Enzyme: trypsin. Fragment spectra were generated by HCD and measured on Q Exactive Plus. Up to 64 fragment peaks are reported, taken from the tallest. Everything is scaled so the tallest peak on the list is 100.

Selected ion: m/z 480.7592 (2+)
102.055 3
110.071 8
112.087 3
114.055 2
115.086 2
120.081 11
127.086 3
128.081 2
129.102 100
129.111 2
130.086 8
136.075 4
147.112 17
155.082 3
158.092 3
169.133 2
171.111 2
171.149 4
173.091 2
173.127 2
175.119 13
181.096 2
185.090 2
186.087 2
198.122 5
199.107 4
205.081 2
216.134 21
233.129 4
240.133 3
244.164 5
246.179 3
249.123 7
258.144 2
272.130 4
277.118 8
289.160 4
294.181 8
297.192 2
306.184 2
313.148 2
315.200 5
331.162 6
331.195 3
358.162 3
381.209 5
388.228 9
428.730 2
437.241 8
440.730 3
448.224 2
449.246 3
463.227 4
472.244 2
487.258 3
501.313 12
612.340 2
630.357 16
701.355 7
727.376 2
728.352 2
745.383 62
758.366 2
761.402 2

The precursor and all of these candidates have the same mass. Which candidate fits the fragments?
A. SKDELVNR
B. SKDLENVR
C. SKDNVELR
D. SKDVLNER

Final answer: A, SKDELVNR. How many b and y ions does each candidate match? 9 for A, 7 for B, 6 for C and 6 for D.

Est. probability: 99%
Peak identities:
y1	175.119
y2	289.160
y3	388.228
y4	501.313
y5	630.357
y6	745.383
y7^2	437.241
b2	216.134
b3	331.162
y1-NH3	158.092
y5-H2O	612.340
y6-H2O	727.376
y6-NH3	728.352
y7-NH3^2	428.730
b2-H2O	198.122
b2-NH3	199.107
b3-H2O	313.148
precursor-NH3^2	472.244
int DEL	358.162
E immonium	102.055
R-NH3 immonium	112.087